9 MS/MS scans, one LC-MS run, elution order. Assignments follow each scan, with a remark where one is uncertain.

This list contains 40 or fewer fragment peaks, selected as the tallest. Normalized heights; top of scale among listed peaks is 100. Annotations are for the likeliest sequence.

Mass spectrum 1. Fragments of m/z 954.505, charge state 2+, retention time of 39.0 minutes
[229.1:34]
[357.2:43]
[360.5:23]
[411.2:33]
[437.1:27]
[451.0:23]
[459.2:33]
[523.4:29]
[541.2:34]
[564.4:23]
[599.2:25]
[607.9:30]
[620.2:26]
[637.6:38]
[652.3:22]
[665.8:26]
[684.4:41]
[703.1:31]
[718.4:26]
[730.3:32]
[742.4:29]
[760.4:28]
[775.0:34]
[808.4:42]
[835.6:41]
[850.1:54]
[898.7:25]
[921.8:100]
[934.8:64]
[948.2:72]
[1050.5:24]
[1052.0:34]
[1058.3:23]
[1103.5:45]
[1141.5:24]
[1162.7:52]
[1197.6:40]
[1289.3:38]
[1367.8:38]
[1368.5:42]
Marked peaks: y(4)+ (459.2); y(7)+ +IVH (808.4); y(12)+ (1197.6); y(12)++ (599.2); y(14)+ +GI (1367.8); y(14)++ (684.4); b(2)+ +NN (229.1); b(3)+ +Q (357.2); b(5)+ +AL (541.2); b(4)-NH3+ (411.2); b(5)-H2O+ (523.4)
Leading candidate: NNQALGIGSGSTIVHAVNR
Posterior probability: 0.90
Runners-up: none
Modified residues: none; Explained intensity: 27%; Order taken from the database: A4-L5, G6-I7, G8-T12, I13-H15, A16-R19

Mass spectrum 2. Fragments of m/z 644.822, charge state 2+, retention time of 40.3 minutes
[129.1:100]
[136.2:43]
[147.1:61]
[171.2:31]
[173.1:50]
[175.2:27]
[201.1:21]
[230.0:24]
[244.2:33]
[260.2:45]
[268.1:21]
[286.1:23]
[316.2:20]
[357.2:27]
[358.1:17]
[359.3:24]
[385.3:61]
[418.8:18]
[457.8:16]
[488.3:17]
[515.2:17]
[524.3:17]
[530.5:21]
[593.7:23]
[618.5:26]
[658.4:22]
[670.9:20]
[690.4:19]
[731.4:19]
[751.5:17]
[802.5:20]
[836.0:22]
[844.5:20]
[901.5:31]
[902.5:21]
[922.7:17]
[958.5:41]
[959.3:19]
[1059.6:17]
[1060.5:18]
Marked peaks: y(1)+ +K (147.1); y(2)+ +L (260.2); y(3)+ +V (359.3); y(4)+ +E (488.3); y(6)+ +GI (658.4); y(8)+ +GE (844.5); y(9)+ +G (901.5); y(10)+ +G (958.5); y(11)+ +T (1059.6); y(11)++ (530.5); b(2)+ +DN (230.0); y(1)-H2O+ (129.1); y(7)-H2O++ (385.3); y(9)+ iso1 (902.5); y(10)+ iso1 (959.3)
Leading candidate: DNTGGGEGIEVLK
Posterior probability: 0.99
Runners-up: none
Modified residues: none; Explained intensity: 48%; Order taken from the database: D1-N2, G6-E7, G8-I9

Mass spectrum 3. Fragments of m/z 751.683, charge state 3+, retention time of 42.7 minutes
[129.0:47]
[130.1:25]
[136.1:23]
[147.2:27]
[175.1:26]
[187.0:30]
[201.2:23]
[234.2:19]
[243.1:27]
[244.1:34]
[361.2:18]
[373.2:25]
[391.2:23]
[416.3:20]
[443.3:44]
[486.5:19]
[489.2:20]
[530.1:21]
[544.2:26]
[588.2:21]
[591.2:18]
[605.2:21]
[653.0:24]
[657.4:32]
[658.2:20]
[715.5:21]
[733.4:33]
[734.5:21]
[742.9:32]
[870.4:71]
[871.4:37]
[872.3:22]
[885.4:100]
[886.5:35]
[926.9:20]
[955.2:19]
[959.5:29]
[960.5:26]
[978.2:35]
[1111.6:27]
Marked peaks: y(1)+ +R (175.1); y(3)+ +IQ (416.3); y(4)+ +Q (544.2); y(5)+ +L (657.4); y(7)+ +PM (885.4); y(7)++ (443.3); y(9)++ +SS (530.1); b(5)+ (591.2); b(8)+ +EEE (978.2); b(13)++ (733.4); y(7)+ iso1 (886.5)
Leading candidate: KFAEDEEEESSSPMLQIQR
Posterior probability: 0.99
Runners-up: none
Modified residues: none; Explained intensity: 34%; Order taken from the database: K1-D5, E9-S10, I17-Q18

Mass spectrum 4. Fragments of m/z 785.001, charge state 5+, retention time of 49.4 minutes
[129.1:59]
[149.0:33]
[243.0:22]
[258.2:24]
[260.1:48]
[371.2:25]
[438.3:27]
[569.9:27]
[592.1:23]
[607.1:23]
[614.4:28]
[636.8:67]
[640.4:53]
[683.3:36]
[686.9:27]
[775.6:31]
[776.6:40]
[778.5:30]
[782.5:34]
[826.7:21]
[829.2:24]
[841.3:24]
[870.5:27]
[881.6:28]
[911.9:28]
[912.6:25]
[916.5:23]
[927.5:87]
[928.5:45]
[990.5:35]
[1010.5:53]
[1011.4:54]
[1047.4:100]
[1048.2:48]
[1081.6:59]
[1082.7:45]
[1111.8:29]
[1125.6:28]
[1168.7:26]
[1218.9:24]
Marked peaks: y(4)+ (438.3); y(7)+ +IYR (870.5); y(8)+ +G (927.5); y(10)+ +VV (1125.6); y(18)++ (1047.4); y(19)++ +E (1111.8); y(21)++ +TL (1218.9); y(26)+++ (1011.4); b(2)+ +MQ (260.1); b(11)++ (686.9); y(1)-H2O+ (129.1); b(2)-NH3+ (243.0); b(3)-NH3+ (371.2); y(8)+ iso1 (928.5)
Leading candidate: MQQENMKPQEQLTLEPYERDHAVVVGIYRPPPK
Posterior probability: 0.90
Runners-up: none
Modified residues: none; Explained intensity: 40%; Order taken from the database: M1-Q2, Q3-K7, P8-Q11, T13-L14, P16-V23, I27-R29, P30-K33

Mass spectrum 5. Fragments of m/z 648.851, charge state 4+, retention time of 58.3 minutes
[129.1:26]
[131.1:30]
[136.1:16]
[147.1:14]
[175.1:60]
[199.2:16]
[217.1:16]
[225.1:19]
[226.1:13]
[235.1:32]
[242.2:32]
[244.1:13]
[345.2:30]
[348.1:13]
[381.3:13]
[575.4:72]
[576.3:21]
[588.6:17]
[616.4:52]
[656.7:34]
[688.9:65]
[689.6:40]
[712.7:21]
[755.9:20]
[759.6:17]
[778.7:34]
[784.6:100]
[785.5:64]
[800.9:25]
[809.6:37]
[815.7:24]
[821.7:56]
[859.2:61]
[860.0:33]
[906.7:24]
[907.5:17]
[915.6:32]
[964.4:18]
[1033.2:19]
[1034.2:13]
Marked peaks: y(1)+ +R (175.1); y(5)++ (345.2); y(14)++ (809.6); y(15)++ +V (859.2); y(16)++ +I (915.6); y(18)+++ +PH (688.9); y(19)+++ +A (712.7); y(20)+++ +E (755.9); y(21)+++ +S (784.6); b(2)+ +LQ (242.2); b(16)++ (821.7); y(16)-H2O++ (906.7); b(2)-NH3+ (225.1); y(17)+++ or b(13)-H2O++ (656.7)
Leading candidate: LQSEAPHIVVGTPGRVFDMLNRR
Posterior probability: 0.99
Runners-up: none
Modified residues: none; Explained intensity: 47%; Order taken from the database: L1-Q2, P6-H7, V10-V16, F17-D18, M19-R22

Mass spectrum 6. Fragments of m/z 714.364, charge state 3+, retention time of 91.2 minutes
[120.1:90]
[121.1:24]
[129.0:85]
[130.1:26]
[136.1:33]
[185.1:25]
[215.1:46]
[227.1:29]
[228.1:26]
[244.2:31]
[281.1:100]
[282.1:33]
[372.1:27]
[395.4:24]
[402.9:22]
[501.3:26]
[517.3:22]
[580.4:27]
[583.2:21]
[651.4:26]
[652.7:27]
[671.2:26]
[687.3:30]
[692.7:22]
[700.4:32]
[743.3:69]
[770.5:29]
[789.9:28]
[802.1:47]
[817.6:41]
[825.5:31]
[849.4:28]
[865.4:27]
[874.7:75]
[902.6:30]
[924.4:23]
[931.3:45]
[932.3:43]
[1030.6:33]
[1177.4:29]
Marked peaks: y(2)+ +FD (281.1); b(2)+ +VD (215.1); b(5)+ +ASK (501.3); b(7)+ +SV (687.3); b(10)+ +DEV (1030.6); b(11)+ +F (1177.4); b(15)++ (817.6); b(16)++ +N (874.7); b(11)-H2O++ (580.4); b(16)-H2O++ (865.4); b(17)++ or b(9)+ (931.3); immonium F (120.1)
Leading candidate: VDASKSVDEVFTKVQNIFD
Posterior probability: 0.99
Runners-up: none
Modified residues: none; Explained intensity: 39%; Order taken from the database: V1-D2, A3-K5, S6-V7, D8-V10, T12-Q15, F18-D19

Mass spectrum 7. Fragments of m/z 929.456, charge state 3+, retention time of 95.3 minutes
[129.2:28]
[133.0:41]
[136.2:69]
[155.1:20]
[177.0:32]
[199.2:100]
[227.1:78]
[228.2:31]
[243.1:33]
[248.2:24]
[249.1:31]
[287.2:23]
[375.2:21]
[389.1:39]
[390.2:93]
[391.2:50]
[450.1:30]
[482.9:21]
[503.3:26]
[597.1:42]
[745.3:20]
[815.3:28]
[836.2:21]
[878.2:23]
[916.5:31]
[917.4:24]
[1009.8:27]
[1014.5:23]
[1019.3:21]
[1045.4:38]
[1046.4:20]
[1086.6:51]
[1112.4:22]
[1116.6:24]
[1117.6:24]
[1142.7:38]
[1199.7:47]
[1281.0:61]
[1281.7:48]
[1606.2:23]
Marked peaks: y(2)+ +TK (248.2); y(4)+ +AM (450.1); y(5)+ +F (597.1); y(7)+ +AF (815.3); y(9)+ +TE (1045.4); y(10)+ +A (1116.6); y(21)++ (1142.7); y(23)++ +YL (1281.0); b(2)+ +IL (227.1); b(3)+ +Y (390.2); b(4)+ +L (503.3); b(15)++ (836.2); a(2)+ (199.2); immonium Y (136.2); y(9)+ iso1 (1046.4)
Leading candidate: ILYLINQGEHMGATEATEAFFAMTK
Posterior probability: 0.90
Runners-up: none
Modified residues: none; Explained intensity: 48%; Order taken from the database: I5-E15, T17-E18, A19-F20, A22-M23, T24-K25

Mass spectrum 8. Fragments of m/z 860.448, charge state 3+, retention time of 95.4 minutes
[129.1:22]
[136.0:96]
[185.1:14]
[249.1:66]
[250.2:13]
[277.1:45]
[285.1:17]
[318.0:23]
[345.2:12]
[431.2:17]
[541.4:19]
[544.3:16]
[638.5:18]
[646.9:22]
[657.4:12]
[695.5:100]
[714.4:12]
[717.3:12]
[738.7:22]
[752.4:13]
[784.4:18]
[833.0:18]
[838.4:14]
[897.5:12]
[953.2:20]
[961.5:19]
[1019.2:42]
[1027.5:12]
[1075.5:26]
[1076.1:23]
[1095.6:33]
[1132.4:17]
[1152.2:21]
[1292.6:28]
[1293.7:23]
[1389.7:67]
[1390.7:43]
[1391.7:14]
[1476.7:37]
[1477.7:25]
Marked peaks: y(7)+ (838.4); y(11)+ (1292.6); y(11)++ (646.9); y(12)+ +P (1389.7); y(12)++ (695.5); y(13)+ +S (1476.7); y(13)++ (738.7); y(17)++ (953.2); y(20)++ +GNL (1095.6); y(21)++ +I (1152.2); b(2)+ +LY (277.1); y(1)-H2O+ (129.1); y(3)-H2O+ (345.2); b(5)-NH3+ (544.3); b(6)-NH3+ (657.4); a(2)+ (249.1); a(10)+ (1075.5); immonium Y (136.0); y(11)+ iso1 (1293.7); y(12)+ iso1 (1390.7); y(13)+ iso1 (1477.7)
Leading candidate: LYIGNLSENVSPPDLESLFKESK
Posterior probability: 0.90
Runners-up: none
Modified residues: none; Explained intensity: 69%; Order taken from the database: L1-Y2, G4-L6, S7-V10, P13-E16, S17-K23

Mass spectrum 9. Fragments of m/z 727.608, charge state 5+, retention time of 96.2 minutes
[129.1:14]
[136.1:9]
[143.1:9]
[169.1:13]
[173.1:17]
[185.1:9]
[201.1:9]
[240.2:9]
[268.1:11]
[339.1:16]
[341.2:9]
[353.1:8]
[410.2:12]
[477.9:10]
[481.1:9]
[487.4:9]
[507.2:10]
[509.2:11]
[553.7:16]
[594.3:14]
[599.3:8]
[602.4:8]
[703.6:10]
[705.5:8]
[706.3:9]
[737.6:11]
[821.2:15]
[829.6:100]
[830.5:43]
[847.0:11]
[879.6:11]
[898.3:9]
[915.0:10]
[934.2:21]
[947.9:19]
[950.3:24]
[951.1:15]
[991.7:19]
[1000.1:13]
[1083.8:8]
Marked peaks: y(8)++ (477.9); y(13)++ (737.6); y(15)++ +PS (829.6); y(18)++ +AAV (950.3); y(21)++ +PAV (1083.8); b(2)+ +AA (143.1); b(3)+ +P (240.2); b(6)+ +APV (507.2)
Leading candidate: AAPAPVAAPTPAVAVPSPAVAAVPSGVFTDVPISNIRR
Posterior probability: 0.60
Runners-up: something else (confidence 0.40)

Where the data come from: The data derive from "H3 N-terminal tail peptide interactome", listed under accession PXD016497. Sample: Xenopus laevis. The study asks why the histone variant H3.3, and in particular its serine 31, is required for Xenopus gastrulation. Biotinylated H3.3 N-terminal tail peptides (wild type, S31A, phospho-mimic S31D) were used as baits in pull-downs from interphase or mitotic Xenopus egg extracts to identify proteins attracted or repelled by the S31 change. The peptides come from proteins digested with trypsin. Spectra from Orbitrap Fusion, fragmentation method HCD. Fragments were measured at unit resolution, so match them within 0.5 m/z.